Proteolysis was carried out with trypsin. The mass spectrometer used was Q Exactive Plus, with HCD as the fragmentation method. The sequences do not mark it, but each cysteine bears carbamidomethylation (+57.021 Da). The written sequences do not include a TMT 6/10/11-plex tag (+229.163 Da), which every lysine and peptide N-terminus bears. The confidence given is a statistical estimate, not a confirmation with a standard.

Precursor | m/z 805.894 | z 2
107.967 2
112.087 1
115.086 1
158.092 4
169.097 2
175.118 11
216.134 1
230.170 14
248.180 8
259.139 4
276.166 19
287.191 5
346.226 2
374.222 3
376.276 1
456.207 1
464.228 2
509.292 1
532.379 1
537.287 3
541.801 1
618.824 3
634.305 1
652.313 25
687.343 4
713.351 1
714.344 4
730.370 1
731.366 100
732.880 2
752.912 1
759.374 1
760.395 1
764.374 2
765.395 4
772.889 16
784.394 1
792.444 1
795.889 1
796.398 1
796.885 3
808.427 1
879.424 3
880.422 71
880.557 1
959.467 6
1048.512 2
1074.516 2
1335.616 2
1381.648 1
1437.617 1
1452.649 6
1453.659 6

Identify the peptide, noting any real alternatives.
GSYDIDPATGETR
Match confidence: 0.99

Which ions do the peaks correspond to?
| m/z | ion |
|---|---|
| 112.087 | imm(R-NH3) |
| 158.092 | y1-NH3 |
| 169.097 | internal-PA |
| 175.118 | y1 |
| 230.170 | cleaved tag |
| 259.139 | y2-NH3 |
| 276.166 | y2 |
| 287.191 | b1 |
| 346.226 | a2 |
| 374.222 | b2 |
| 456.207 | internal-PATGE |
| 509.292 | a3 |
| 537.287 | b3 |
| 652.313 | b4 |
| 713.351 | y7-H2O |
| 714.344 | y7-NH3 |
| 731.366 | y7 |
| 765.395 | b5 |
| 796.885 | p-H2O++ |
| 880.422 | b6 |
| 959.467 | y9 |
| 1048.512 | b8 |
| 1335.616 | b11 |

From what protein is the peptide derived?
Lipoprotein (D0Y83_13780, A0A5P6NDV1), residues 41 to 53; number of other genes with the same peptide: 1.

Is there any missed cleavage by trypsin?
None.

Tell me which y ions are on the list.
y1, y2, y7 and y9.

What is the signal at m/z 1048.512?
m/z 1048.512 = b8; the first 8 residues (GSYDIDPA), charge 1+.